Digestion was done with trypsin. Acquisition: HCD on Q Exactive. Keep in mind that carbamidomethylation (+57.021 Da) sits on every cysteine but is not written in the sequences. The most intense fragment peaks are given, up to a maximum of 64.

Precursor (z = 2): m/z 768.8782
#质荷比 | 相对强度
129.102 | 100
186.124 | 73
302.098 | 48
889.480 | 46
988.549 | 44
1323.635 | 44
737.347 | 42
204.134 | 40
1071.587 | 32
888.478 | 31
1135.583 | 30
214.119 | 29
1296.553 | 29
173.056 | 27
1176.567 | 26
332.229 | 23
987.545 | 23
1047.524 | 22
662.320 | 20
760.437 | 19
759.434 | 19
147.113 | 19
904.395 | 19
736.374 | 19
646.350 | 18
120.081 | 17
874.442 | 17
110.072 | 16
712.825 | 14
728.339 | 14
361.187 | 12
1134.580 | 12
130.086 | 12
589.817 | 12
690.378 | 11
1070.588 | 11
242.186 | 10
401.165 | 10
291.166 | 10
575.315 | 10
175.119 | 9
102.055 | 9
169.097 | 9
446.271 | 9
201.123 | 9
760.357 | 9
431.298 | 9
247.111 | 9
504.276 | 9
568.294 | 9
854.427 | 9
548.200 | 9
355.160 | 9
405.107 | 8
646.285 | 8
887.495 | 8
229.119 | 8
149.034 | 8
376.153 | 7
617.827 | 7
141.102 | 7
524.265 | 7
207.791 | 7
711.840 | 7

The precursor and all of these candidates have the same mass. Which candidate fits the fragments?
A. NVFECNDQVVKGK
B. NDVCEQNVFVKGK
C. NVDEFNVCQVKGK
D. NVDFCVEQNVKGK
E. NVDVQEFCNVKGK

The answer is A. Counting the matched b and y ions gives 12 for A, 4 for B, 7 for C, 7 for D and 7 for E.

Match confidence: 0.99
Ion assignments:
imm E	102.055
imm F	120.081
y1-H2O	129.102
y1-NH3	130.086
y1	147.113
a2	186.124
y2	204.134
b2	214.119
y3	332.229
b3	361.187
y4	431.298
y9(2+)	524.265
y11(2+)	662.320
precursor-NH3(2+)	760.357
y8	887.495
y9	1047.524
y10	1176.567
y11	1323.635